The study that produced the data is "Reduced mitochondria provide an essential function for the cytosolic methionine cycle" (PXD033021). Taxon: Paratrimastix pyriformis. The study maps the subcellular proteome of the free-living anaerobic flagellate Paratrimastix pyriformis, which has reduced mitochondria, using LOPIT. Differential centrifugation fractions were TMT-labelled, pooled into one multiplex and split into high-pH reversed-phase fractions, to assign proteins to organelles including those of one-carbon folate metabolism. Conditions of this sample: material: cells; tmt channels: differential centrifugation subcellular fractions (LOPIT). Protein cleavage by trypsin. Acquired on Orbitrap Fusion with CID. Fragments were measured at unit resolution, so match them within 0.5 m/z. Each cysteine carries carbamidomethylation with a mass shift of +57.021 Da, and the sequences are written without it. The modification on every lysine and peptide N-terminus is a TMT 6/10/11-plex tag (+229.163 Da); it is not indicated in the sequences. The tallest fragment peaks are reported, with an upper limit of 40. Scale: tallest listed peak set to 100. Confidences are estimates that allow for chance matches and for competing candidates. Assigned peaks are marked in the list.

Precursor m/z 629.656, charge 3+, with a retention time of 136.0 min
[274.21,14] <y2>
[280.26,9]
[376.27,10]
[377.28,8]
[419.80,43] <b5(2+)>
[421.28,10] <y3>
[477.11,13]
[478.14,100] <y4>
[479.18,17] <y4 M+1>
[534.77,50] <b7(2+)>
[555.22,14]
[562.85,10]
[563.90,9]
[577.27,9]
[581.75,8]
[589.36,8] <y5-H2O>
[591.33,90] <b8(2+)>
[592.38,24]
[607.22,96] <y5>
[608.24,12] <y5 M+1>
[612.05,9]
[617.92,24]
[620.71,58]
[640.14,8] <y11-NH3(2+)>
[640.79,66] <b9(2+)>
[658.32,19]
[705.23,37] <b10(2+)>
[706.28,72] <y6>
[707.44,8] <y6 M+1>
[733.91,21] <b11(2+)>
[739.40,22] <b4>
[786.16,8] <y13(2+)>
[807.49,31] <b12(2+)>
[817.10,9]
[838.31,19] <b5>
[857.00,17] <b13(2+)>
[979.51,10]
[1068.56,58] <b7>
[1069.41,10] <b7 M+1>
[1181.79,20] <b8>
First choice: SFQFVDDLVEGM[+15.9949]VR 0.99
Modified residues: oxidation on M12
Formula: C81[13C]4H132N19[15N]O26S
Intensity explained: 77%
Bonds covered: 10 of 13
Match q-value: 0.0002
From protein: UDP-glucuronic acid decarboxylase 1 (PAPYR_10609, A0ABQ8U5L2)
Order taken from the database: F2-F4